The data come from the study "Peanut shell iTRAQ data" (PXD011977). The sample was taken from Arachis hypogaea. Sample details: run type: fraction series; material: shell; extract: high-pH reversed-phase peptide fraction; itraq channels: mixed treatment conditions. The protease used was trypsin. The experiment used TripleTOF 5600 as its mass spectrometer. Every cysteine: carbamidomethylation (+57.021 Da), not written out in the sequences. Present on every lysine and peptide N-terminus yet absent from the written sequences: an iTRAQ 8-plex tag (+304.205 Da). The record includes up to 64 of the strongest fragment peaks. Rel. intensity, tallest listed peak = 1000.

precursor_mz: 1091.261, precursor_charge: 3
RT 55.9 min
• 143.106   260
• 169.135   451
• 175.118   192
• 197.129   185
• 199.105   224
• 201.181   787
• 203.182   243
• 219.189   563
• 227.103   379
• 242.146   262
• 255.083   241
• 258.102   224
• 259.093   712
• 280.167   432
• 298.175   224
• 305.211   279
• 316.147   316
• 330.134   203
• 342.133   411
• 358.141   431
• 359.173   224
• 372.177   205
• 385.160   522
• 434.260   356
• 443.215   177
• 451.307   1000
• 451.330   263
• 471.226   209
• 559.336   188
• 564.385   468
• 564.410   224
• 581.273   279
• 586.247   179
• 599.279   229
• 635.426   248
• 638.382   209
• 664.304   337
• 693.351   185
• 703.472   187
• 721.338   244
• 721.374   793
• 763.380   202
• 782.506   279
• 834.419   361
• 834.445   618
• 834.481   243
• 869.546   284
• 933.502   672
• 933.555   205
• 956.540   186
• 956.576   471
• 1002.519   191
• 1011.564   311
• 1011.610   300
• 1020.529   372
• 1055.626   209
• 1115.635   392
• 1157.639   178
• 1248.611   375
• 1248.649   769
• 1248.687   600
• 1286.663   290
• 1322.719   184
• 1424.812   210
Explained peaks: 305.211 (cleaved tag), 342.133 (internal DPE), 358.141 (internal PEM), 434.260 (b1), 471.226 (internal PEML), 564.410 (y2), 721.374 (b4), 782.506 (y4), 834.445 (b5), 869.546 (y5), 933.502 (b6), 956.576 (y6), 1055.626 (y7), 1115.635 (b8-H2O), 1248.649 (b9)
Ranked matches:
* ETGELVSLDPEMLQLQEVSSFALK - 90%
Chemical formula: C131[13C]14H239N33[15N]2O47S
Calculated monoisotopic mass: 3270.7519 Da
Explained intensity: 30%
Neutral mass: 3270.761 Da